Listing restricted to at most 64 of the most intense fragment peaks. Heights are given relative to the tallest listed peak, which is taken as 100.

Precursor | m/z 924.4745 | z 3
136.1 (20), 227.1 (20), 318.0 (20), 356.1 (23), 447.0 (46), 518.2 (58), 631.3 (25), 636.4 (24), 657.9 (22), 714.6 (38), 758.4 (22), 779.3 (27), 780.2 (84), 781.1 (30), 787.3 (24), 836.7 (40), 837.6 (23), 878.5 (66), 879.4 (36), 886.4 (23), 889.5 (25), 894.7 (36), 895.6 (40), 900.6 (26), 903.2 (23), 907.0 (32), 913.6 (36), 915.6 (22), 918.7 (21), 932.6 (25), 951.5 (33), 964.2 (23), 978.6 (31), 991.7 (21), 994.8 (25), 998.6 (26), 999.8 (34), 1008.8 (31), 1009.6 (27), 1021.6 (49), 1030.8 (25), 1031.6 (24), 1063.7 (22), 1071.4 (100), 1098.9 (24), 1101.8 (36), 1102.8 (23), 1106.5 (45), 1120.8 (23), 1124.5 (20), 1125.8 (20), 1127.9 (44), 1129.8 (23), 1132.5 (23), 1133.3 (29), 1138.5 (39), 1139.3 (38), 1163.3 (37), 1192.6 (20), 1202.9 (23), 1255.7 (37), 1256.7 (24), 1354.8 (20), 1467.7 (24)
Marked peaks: 1101.8 y9+, 1255.7 y11+ +GP, 1354.8 y12+ +V, 1467.7 y13+ +L, 913.6 y17++, 964.2 y18++ +T, 1021.6 y19++ +D, 1071.4 y20++ +V, 714.6 y20+++, 1127.9 y21++ +I, 1163.3 y22++ +A, 318.0 b3+ +(+43.01)-GGC(+57.02), 447.0 b4+ +E, 518.2 b5+ +A, 631.3 b6+ +I, 787.3 b16++, 1192.6 b23++, 918.7 precursor-H2O+++, 1102.8 y9+ M+1, 1256.7 y11+ M+1
Putative peptide: (+43.01)-GGC(+57.02)EAIVDTGTSLLVGPVEEVKELQK
Match probability: 85%
Next best: none close
Modifications: carbamylation on the N-terminus and carbamidomethylation on C3
Calculated monoisotopic mass: 2770.4059 Da
Error: -1.5 ppm
Share of listed intensity explained: 35%
Bonds covered: 13 of 25
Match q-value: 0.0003
Order not fixed by the main ion series: G1-C3, G10-L13, V18-E23, L24-K26

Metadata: Origin (species): Mus musculus. Enzyme: trypsin. The fragmentation method was HCD, and the measurements were made on Orbitrap Fusion ETD. Fragments were measured at unit resolution, so match them within 0.5 m/z.